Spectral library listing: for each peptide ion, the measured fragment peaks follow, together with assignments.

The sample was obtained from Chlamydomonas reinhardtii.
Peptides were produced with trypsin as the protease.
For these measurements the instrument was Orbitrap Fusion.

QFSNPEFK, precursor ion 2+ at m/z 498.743
1006.894	85
965.620	83
934.355	86
760.804	83
732.408	92
721.352	407 [y6]
685.293	152 [b6-H2O]
657.298	109
640.610	88
634.321	164 [y5]
603.364	142
527.667	84
520.276	1000 [y4]
489.737	982 [precursor-H2O 2+]
472.176	87
459.199	153 [b4-H2O]
452.191	82
423.223	104 [y3]
415.162	88
397.151	139
383.849	84
294.181	518 [y2]
276.171	83 [y2-H2O]
259.107	116 [b2-NH3]
258.123	87 [b2-H2O]
253.093	91
248.139	181 [a2]
235.144	189
231.113	541
230.129	94
227.102	275 [int PE]
202.082	172 [int SN]
199.108	99 [int PE-CO]
186.091	100
175.119	100
173.128	86
147.113	248 [y1]
136.076	269
129.102	299 [y1-H2O]
120.081	203 [imm F]
P(correct): 99%